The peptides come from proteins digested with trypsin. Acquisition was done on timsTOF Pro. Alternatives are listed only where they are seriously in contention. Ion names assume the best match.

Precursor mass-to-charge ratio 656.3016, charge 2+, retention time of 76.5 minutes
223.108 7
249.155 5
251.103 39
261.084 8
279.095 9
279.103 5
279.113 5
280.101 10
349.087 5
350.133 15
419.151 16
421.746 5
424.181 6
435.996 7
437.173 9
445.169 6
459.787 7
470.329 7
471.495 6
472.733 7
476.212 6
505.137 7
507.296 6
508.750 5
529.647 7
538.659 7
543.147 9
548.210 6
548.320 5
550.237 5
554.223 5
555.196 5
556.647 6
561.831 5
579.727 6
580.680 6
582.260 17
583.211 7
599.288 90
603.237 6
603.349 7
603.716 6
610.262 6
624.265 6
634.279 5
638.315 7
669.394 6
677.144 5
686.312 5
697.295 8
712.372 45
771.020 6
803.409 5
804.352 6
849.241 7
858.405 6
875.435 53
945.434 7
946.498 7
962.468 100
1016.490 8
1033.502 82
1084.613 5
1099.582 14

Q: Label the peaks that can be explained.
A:
599.288,y4
712.372,y5
875.435,y6
962.468,y7
1033.502,y8
279.095,b2
350.133,b3
582.260,y4-NH3
858.405,y6-NH3
945.434,y7-NH3
472.733,y7-H2O^2
1016.490,y8-NH3
261.084,b2-H2O
419.151,b4-H2O
251.103,a2

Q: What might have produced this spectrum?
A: DYASYLNYFR (almost certain)

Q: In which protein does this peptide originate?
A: 3-galactosyl-N-acetylglucosaminide 4-alpha-L-fucosyltransferase FUT3 (FUT3, Q11126), residues 316 to 325; it is shared, with other genes numbering 3.